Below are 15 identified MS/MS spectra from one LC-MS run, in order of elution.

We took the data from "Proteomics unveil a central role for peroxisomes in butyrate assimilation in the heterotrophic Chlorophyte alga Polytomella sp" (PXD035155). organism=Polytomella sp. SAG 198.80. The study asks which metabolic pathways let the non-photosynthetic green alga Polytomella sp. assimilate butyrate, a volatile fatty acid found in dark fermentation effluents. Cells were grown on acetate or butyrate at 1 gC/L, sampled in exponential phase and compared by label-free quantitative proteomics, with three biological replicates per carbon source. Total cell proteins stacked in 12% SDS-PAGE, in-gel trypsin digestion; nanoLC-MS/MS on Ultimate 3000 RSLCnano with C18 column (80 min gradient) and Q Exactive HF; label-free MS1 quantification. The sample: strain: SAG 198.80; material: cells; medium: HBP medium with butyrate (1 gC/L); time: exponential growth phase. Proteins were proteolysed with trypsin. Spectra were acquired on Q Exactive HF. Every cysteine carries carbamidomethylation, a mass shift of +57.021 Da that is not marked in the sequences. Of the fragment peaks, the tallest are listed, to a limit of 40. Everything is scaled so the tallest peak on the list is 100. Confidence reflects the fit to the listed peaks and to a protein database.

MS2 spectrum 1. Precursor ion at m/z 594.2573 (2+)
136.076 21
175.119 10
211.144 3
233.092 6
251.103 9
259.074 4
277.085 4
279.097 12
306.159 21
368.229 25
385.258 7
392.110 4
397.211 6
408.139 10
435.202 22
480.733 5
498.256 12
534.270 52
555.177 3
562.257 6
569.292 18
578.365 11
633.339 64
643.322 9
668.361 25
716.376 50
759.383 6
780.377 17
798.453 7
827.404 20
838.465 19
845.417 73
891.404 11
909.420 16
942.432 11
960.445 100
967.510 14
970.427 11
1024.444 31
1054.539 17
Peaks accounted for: 175.119 = y1, 306.159 = y2, 435.202 = y3, 534.270 = y4, 633.339 = y5, 780.377 = y6, 909.420 = y7, 1024.444 = y8, 279.097 = b2, 408.139 = b3, 555.177 = b4, 716.376 = y6-CH4SO, 845.417 = y7-CH4SO, 891.404 = y7-H2O, 960.445 = y8-CH4SO, 251.103 = a2, 562.257 = parent-CH4SO(2+), 392.110 = internal DEM(ox), 136.076 = imm(Y)
Plausible peptides: {"YDEM(ox)VVEMR": "99%"}
Modified residues: oxidation on M4
Bonds covered: 8 of 8

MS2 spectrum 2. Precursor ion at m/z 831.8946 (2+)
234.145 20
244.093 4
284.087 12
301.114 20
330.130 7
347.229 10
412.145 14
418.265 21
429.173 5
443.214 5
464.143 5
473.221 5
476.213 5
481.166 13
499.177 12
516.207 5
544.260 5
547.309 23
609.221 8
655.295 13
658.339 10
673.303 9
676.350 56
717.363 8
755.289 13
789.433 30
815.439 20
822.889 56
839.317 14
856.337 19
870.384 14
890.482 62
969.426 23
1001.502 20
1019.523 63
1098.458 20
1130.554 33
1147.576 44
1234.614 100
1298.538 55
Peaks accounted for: 234.145 = y2, 347.229 = y3, 418.265 = y4, 547.309 = y5, 676.350 = y6, 789.433 = y7, 890.482 = y8, 1019.523 = y9, 1147.576 = y10, 1234.614 = y11, 301.114 = b3, 429.173 = b4, 516.207 = b5, 658.339 = y6-H2O, 1130.554 = y10-NH3, 284.087 = b3-NH3, 412.145 = b4-NH3, 499.177 = b5-NH3, 755.289 = b7-H2O, 856.337 = b8-H2O, 969.426 = b9-H2O, 1098.458 = b10-H2O, 1298.538 = b12-H2O, 822.889 = parent-H2O(2+), 244.093 = internal DQ, 330.130 = internal EEA, 443.214 = internal IEEA, 473.221 = internal ETIE
Plausible peptides: {"QGDQSQETIEEAISK": "99%"}
Modified residues: none
Bonds covered: 11 of 14

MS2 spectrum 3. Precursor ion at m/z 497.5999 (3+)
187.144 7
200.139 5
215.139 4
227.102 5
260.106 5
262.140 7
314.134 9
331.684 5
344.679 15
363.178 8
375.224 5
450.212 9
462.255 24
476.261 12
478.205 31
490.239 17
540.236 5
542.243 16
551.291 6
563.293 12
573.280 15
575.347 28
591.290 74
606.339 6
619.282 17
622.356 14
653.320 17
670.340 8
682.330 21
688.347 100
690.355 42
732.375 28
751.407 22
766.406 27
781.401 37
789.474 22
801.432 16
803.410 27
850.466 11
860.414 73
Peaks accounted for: 262.140 = y2, 375.224 = y3, 462.255 = y4, 688.347 = y6, 344.679 = y6(2+), 801.432 = y7, 478.205 = b4, 591.290 = b5, 690.355 = b6, 670.340 = y6-H2O, 573.280 = b5-H2O, 450.212 = a4, 563.293 = a5, 227.102 = internal PE, 314.134 = internal PES, 363.178 = internal PQH, 476.261 = internal PQHI, 542.243 = internal PESLD
Plausible peptides: {"DPQHIVLPESLDK": "99%"}
Modified residues: none
Bonds covered: 7 of 12

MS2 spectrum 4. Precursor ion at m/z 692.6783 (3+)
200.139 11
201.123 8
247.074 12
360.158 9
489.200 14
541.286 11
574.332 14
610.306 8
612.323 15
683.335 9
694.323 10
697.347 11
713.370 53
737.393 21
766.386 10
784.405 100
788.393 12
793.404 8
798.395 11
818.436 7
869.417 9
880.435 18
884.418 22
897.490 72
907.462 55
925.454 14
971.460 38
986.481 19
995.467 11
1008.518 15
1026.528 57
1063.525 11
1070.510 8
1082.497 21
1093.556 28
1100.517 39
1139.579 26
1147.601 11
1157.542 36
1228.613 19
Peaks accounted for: 697.347 = y7, 798.395 = y8, 986.481 = y10, 1100.517 = y11, 1228.613 = y12, 788.393 = y15(2+), 1082.497 = y11-H2O, 200.139 = a2
Plausible peptides: {"NLGTDFSLKNTSTSGSATFK": "90%"}
Modified residues: none
Bonds covered: 6 of 19

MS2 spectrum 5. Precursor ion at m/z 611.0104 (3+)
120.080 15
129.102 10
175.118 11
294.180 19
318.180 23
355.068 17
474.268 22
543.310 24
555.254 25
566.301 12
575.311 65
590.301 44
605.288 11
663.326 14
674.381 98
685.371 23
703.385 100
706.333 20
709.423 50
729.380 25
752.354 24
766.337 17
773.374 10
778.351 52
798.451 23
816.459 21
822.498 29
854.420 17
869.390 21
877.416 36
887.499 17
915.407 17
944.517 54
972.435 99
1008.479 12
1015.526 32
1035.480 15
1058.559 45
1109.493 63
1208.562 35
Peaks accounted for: 474.268 = y5, 575.311 = y6, 674.381 = y7, 1015.526 = y11, 590.301 = b5, 703.385 = b6, 816.459 = b7, 887.499 = b8, 944.517 = b9, 1058.559 = b10, 129.102 = y1-H2O, 685.371 = b6-H2O, 798.451 = b7-H2O
Plausible peptides: {"HPNLQIIAGNVVTGAQAK": "99%"}
Modified residues: none
Bonds covered: 9 of 17

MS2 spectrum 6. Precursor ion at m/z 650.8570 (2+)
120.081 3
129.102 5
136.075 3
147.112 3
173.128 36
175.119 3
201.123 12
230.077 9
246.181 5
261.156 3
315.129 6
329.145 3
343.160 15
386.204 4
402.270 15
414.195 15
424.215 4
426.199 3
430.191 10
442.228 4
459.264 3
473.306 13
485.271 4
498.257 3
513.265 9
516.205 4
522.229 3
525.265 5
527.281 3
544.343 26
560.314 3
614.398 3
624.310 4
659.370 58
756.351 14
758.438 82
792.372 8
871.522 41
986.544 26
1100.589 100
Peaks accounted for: 147.112 = y1, 246.181 = y2, 402.270 = y4, 473.306 = y5, 544.343 = y6, 659.370 = y7, 758.438 = y8, 871.522 = y9, 986.544 = y10, 1100.589 = y11, 201.123 = b2, 430.191 = b4, 129.102 = y1-H2O, 525.265 = b5-H2O, 173.128 = a2, 230.077 = internal ND, 315.129 = internal DAAG, 329.145 = internal VND, 343.160 = internal NDL, 442.228 = internal VNDL
Plausible peptides: {"TVNDLVDAAGVVK": "99%"}
Modified residues: none
Bonds covered: 10 of 12

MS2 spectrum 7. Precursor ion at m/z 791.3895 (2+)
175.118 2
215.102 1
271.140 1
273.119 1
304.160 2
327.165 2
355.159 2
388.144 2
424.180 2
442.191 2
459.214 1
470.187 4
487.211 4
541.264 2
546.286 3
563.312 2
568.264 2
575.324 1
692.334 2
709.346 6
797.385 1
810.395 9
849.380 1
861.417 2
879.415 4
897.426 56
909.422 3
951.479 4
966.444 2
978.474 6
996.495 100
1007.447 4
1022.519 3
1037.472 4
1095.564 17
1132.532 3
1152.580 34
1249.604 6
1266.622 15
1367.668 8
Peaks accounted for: 175.118 = y1, 304.160 = y2, 546.286 = y4, 709.346 = y5, 810.395 = y6, 897.426 = y7, 996.495 = y8, 1095.564 = y9, 1152.580 = y10, 1266.622 = y11, 1367.668 = y12, 215.102 = b2, 487.211 = b5, 879.415 = y7-H2O, 978.474 = y8-H2O, 1249.604 = y11-NH3, 470.187 = b5-NH3, 568.264 = b6-H2O, 459.214 = a5, 271.140 = internal NGV, 273.119 = internal TNG, 388.144 = internal DTNG
Plausible peptides: {"VDTNGVVSTYLEER": "99%"}
Modified residues: none
Bonds covered: 11 of 13

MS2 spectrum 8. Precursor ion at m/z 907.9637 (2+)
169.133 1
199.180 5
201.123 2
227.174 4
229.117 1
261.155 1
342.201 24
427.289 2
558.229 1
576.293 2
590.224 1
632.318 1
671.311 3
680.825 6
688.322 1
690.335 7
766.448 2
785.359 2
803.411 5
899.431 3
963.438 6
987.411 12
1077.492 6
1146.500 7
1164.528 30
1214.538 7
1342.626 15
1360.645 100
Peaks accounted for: 261.155 = y2, 576.293 = y5, 690.335 = y6, 803.411 = y7, 963.438 = y8, 1077.492 = y9, 1164.528 = y10, 1360.645 = y12, 680.825 = y12(2+), 227.174 = b2, 342.201 = b3, 1146.500 = y10-H2O, 1342.626 = y12-H2O, 199.180 = a2, 201.123 = internal ID-CO, 229.117 = internal ID, 558.229 = internal PVSNC, 671.311 = internal PVSNCL
Plausible peptides: {"LIDIPVSNCLNSDINK": "99%"}
Modified residues: only the fixed ones
Bonds covered: 10 of 15

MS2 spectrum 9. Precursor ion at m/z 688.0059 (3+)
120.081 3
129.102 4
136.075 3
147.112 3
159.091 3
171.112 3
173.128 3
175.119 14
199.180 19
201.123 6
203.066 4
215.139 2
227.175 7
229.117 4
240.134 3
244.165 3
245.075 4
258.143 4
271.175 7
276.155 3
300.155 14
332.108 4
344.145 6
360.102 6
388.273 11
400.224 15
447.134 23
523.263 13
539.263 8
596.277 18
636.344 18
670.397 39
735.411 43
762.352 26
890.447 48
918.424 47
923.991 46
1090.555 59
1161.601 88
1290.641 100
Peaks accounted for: 147.112 = y1, 276.155 = y2, 762.352 = y6, 890.447 = y7, 1090.555 = y9, 1161.601 = y10, 1290.641 = y11, 918.424 = y16(2+), 227.175 = b2, 129.102 = y1-H2O, 258.143 = y2-H2O, 199.180 = a2, 173.128 = internal LS-CO, 201.123 = internal LS, 203.066 = internal SD, 229.117 = internal VE, 245.075 = internal DE, 300.155 = internal VEA, 332.108 = internal SDE, 344.145 = internal EDV, 360.102 = internal DED, 447.134 = internal SDED
Plausible peptides: {"ILSDEDVEATVKEVEEEK": "90%"}
Modified residues: none
Bonds covered: 8 of 17

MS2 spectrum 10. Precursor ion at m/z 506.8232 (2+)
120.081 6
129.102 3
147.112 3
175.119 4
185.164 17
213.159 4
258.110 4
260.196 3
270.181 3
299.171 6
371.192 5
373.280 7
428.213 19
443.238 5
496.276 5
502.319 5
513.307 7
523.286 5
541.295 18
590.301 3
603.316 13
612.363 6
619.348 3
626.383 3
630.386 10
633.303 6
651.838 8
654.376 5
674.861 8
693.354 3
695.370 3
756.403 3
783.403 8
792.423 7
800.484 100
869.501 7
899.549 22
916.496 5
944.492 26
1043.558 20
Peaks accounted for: 147.112 = y1, 260.196 = y2, 373.280 = y3, 502.319 = y4, 630.386 = y5, 800.484 = y7, 899.549 = y8, 213.159 = b2, 270.181 = b3, 129.102 = y1-H2O, 612.363 = y5-H2O, 185.164 = a2, 258.110 = internal QE, 299.171 = internal GIQ, 371.192 = internal IQE, 428.213 = internal GIQE
Plausible peptides: {"IVGIQELLK": "99%"}
Modified residues: none
Bonds covered: 8 of 8

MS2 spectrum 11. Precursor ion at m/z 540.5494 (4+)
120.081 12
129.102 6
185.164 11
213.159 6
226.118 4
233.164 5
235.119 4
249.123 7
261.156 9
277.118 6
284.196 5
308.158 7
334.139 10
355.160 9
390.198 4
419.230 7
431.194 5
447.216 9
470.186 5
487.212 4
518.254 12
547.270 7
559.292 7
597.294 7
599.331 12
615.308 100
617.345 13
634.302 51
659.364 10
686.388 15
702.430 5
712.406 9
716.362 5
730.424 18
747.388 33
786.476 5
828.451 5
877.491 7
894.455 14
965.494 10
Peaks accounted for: 261.156 = y2, 390.198 = y3, 518.254 = y5, 615.308 = y6, 308.158 = y6(2+), 716.362 = y7, 213.159 = b2, 659.364 = b6, 129.102 = y1-H2O, 597.294 = y6-H2O, 965.494 = y18-NH3(2+), 185.164 = a2, 226.118 = internal PGA, 249.123 = internal FE-CO, 277.118 = internal FE, 284.196 = internal GIL, 334.139 = internal FEG, 355.160 = internal PGAE, 431.194 = internal PSM(ox)V, 120.081 = imm(F)
Plausible peptides: {"VLFEGILLKPSM(ox)VTPGAENK": "90%"}
Modified residues: oxidation on M12
Bonds covered: 7 of 19

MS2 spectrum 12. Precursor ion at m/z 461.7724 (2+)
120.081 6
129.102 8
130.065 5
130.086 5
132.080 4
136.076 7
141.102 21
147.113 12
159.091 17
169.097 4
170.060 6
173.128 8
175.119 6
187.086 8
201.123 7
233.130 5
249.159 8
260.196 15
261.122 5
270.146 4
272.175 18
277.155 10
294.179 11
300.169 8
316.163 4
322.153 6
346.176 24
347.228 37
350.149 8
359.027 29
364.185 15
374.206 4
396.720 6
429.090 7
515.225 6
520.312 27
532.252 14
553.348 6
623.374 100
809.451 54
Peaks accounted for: 147.113 = y1, 260.196 = y2, 347.228 = y3, 623.374 = y5, 809.451 = y6, 300.169 = b2, 129.102 = y1-H2O, 130.086 = y1-NH3, 396.720 = y6-NH3(2+), 272.175 = a2, 173.128 = internal LS-CO, 201.123 = internal LS, 249.159 = internal YL-CO, 277.155 = internal YL, 322.153 = internal WY-CO, 346.176 = internal YLS-H2O, 350.149 = internal WY, 364.185 = internal YLS, 136.076 = imm(Y), 159.091 = imm(W)
Plausible peptides: {"LWYLSIK": "98%"}
Modified residues: none
Bonds covered: 5 of 6

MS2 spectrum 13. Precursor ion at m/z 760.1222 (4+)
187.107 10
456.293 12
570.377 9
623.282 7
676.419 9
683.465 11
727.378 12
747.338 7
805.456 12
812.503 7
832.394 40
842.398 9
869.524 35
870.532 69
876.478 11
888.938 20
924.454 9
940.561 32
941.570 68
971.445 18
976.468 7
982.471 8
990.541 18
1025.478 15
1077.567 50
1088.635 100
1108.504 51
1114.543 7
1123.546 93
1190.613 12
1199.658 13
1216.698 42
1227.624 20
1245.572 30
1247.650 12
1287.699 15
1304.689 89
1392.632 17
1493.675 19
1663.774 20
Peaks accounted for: 727.378 = y5, 842.398 = y6, 971.445 = y7, 1108.504 = y8, 1245.572 = y9, 623.282 = y9(2+), 1392.632 = y10, 1493.675 = y11, 747.338 = y11(2+), 1663.774 = y13, 832.394 = y13(2+), 888.938 = y14(2+), 924.454 = y15(2+), 1025.478 = y17(2+), 1123.546 = y19(2+), 1114.543 = y19-H2O(2+), 187.107 = a2
Plausible peptides: {"DVSFSQKPVSDALGLTFHHEDLEFYR": "90%"}
Modified residues: none
Bonds covered: 12 of 25

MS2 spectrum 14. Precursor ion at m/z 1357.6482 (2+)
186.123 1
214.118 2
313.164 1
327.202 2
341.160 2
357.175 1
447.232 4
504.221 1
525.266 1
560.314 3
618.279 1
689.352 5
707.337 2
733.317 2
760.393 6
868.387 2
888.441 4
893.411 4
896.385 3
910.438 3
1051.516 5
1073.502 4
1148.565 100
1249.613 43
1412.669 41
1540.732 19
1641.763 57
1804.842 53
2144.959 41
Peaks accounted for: 447.232 = y4, 560.314 = y5, 689.352 = y6, 760.393 = y7, 888.441 = y8, 1051.516 = y9, 1148.565 = y10, 1249.613 = y11, 1412.669 = y12, 1540.732 = y13, 1641.763 = y14, 1804.842 = y15, 214.118 = b2, 327.202 = b3, 910.438 = b8, 1073.502 = b9, 707.337 = b7-NH3, 893.411 = b8-NH3, 186.123 = a2, 341.160 = internal PGW, 357.175 = internal LEN, 504.221 = internal PGWY
Plausible peptides: {"NVLENPGWYTQYTPYQAEISQGR": "99%"}
Modified residues: none
Bonds covered: 14 of 22

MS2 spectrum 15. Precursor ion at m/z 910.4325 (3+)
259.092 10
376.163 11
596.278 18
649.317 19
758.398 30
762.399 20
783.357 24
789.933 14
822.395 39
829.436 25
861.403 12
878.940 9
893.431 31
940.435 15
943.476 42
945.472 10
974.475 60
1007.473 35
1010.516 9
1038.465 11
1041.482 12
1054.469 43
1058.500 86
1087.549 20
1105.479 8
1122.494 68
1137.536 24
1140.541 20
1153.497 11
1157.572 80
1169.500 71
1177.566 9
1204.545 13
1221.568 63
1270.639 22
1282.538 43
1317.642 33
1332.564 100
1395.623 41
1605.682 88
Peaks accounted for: 822.395 = y6, 893.431 = y7, 1007.473 = y8, 1122.494 = y9, 1221.568 = y10, 259.092 = b2, 1038.465 = b8, 1153.497 = b9, 1282.538 = b10, 1395.623 = b11, 758.398 = y6-CH4SO, 829.436 = y7-CH4SO, 943.476 = y8-CH4SO, 1058.500 = y9-CH4SO, 1105.479 = y9-NH3, 1157.572 = y10-CH4SO, 1204.545 = y10-NH3
Plausible peptides: {"EEYPDIKYDELIVDNACM(ox)QLVR": "90%"}
Modified residues: oxidation on M18
Bonds covered: 10 of 21